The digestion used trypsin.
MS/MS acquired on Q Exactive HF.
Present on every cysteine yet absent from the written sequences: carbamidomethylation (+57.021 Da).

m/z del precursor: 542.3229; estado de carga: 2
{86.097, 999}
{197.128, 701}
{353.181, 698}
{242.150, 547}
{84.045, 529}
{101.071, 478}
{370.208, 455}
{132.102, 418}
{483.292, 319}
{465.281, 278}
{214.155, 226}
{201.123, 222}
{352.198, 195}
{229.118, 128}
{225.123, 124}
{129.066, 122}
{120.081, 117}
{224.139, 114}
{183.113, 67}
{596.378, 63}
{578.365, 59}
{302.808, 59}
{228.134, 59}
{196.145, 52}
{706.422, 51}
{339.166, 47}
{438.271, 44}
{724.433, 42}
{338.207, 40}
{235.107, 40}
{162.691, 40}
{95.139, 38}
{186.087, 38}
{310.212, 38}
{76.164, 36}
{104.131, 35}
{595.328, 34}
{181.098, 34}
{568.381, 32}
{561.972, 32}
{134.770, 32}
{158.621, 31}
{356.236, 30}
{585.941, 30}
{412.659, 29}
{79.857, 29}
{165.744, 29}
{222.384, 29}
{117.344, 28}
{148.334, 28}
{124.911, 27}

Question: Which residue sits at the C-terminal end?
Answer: Residue: leucine or isoleucine (L/I).

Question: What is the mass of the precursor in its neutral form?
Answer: That works out to 1082.631 Da: (m/z − 1.00728) × 2.

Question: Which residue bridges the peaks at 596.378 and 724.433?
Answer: Here the gap is 128.055, a match for glutamine (Q) with its residue mass of 128.059.

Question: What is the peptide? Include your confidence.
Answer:
1) QLQLIQVEI, probability 99%

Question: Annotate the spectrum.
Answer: 84.045 immonium E-H2O; 86.097 immonium L/I; 101.071 a1; 132.102 y1; 201.123 int(VE-CO); 214.155 a2; 224.139 b2-H2O; 225.123 b2-NH3; 228.134 int(QV); 229.118 int(VE); 242.150 b2; 352.198 b3-H2O; 353.181 b3-NH3; 370.208 b3; 465.281 b4-H2O; 483.292 b4; 568.381 a5; 578.365 b5-H2O; 596.378 b5; 706.422 b6-H2O; 724.433 b6

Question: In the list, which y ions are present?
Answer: y1.

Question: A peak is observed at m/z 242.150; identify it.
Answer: m/z 242.150 is due to b2, that is, the first 2 residues (QL), charge 1+.

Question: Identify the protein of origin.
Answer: Heat shock protein 104 (HSP104, P31539), residues 420 to 428.